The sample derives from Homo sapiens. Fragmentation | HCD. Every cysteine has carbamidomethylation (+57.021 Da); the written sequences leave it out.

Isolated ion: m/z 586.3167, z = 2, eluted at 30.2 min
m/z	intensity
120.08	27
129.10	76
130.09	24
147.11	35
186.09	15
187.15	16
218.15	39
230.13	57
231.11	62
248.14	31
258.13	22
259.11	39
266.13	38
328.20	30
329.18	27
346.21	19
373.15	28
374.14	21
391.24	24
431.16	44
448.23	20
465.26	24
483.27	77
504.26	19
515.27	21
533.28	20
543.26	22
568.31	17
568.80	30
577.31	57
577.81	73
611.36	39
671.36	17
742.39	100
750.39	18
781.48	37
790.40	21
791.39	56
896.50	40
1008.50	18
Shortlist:
  QFDGLKHQAK (0.99)
Error: +3.7 ppm
Explained intensity: 68%
Protein's organism: Homo sapiens
Observed mass: 1170.619 Da
Fragment annotation: 147.11 -> y1 +K | 218.15 -> y2 +A | 346.21 -> y3 +Q | 483.27 -> y4 +H | 611.36 -> y5 +K | 781.48 -> y7 +GL | 391.24 -> y7++ | 896.50 -> y8 +D | 129.10 -> y1-H2O | 130.09 -> y1-NH3 | 328.20 -> y3-H2O | 329.18 -> y3-NH3 | 465.26 -> y4-H2O | 258.13 -> b2-H2O | 259.11 -> b2-NH3 | 373.15 -> b3-H2O | 374.14 -> b3-NH3 | 431.16 -> b4-NH3 | 543.26 -> b5-H2O | 671.36 -> b6-H2O | 1008.50 -> b9-NH3 | 504.26 -> b9-H2O++ | 248.14 -> a2 | 577.31 -> precursor-H2O++ | 577.81 -> precursor-NH3++ | 266.13 -> internal HQ | 120.08 -> F immonium